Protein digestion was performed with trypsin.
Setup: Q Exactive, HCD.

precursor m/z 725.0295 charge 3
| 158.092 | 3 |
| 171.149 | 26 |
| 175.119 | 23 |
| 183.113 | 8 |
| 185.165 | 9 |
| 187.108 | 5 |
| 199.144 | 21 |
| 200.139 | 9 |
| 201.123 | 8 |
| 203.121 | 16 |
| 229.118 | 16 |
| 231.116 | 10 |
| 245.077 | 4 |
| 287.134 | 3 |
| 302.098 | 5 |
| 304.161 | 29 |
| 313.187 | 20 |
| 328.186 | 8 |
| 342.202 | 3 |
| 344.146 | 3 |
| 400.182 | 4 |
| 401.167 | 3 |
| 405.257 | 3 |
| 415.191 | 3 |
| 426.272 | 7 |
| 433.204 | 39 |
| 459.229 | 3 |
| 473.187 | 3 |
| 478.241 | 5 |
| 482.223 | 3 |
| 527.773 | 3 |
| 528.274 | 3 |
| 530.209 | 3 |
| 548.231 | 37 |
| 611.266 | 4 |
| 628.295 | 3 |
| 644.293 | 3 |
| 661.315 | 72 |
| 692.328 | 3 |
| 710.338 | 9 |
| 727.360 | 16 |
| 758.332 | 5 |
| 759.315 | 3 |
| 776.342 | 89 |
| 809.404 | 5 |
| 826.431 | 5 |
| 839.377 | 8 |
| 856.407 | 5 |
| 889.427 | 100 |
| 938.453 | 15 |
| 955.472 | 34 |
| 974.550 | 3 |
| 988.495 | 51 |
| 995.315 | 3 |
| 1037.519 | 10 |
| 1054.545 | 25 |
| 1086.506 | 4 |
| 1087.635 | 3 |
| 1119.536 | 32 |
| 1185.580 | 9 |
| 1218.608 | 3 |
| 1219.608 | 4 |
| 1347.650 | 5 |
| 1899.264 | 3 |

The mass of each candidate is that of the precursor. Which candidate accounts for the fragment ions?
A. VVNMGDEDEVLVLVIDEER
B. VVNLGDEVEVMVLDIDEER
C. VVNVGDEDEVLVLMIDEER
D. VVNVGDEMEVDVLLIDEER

Candidate B, VVNLGDEVEVMVLDIDEER.

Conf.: 0.99
Fragment matches:
158.09  y(1)-NH3
171.15  a(2)
175.12  y(1)
199.14  b(2)
201.12  internal EV-CO
203.12  internal VM-CO
229.12  internal EV
231.12  internal VM
245.08  internal DE
287.13  y(2)-NH3
302.10  internal GDE
304.16  y(2)
313.19  b(3)
328.19  internal VEV
342.20  internal LDI
344.15  internal DEV
400.18  internal NLGD
401.17  internal GDEV
415.19  y(3)-H2O
426.27  b(4)
433.20  y(3)
459.23  internal VEVM
473.19  internal DEVE
548.23  y(4)
644.29  y(5)-NH3
661.32  y(5)
710.34  b(7)-NH3
727.36  b(7)
758.33  y(6)-H2O
759.32  y(6)-NH3
776.34  y(6)
809.40  b(8)-NH3
826.43  b(8)
889.43  y(7)
938.45  b(9)-NH3
955.47  b(9)
988.50  y(8)
1054.55  b(10)
1119.54  y(9)
1185.58  b(11)
1218.61  y(10)
1219.61  y(10) iso1
1347.65  y(11)